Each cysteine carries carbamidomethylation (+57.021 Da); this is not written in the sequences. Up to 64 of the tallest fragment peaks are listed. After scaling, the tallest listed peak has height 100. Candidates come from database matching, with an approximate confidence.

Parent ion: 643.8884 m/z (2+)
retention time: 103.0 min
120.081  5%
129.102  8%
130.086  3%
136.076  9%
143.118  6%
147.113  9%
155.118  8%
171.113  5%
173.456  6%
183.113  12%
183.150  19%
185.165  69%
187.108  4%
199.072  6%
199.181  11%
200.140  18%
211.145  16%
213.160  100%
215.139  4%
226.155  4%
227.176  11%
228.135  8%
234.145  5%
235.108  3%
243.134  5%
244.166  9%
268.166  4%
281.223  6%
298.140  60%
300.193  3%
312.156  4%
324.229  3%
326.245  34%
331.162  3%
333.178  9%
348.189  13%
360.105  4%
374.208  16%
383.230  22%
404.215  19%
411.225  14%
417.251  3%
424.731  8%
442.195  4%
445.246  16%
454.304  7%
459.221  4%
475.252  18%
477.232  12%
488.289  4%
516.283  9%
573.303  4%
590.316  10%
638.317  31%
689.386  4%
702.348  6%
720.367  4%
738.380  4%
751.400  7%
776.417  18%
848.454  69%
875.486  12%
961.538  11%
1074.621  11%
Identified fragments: y1 +K at 147.113, y3 +GE at 333.178, y4 +A at 404.215, y5 +A at 475.252, y6 +Y at 638.317, y7 +I at 751.400, y8 +P at 848.454, y8^2 at 424.731, y9 +L at 961.538, y10 +L at 1074.621, b2 +VI at 213.160, b3 +L at 326.245, y1-18 at 129.102, y1-17 at 130.086, a2 at 185.165, int LP-28 at 183.150, int IL-28 at 199.181, int LP at 211.145, int IL at 227.176, int YA at 235.108, int LLP at 324.229, int PIY at 374.208, int PIYA at 445.246, int PIYAA at 516.283, int PIYAAG at 573.303, immonium Y at 136.076
Call: VILLPIYAAGEK (prob. 0.99)
Modified residues: none
Molecular formula: C62H103N13O16
Precursor mass error: -1.8 ppm
Matched intensity: 61%
Backbone bonds with an ion: 9 of 11
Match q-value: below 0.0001
Taxon: Fusobacterium nucleatum
Stretches of unproven order: V1-I2, G10-E11

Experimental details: Sample species: Fusobacterium nucleatum subsp. nucleatum ATCC 23726. Conditions of this sample: strain: ATCC 23726; material: cells; genome: NZ_CP028109.1. Proteolytic enzyme: trypsin. Acquisition details: instrument Orbitrap Fusion, fragmentation HCD.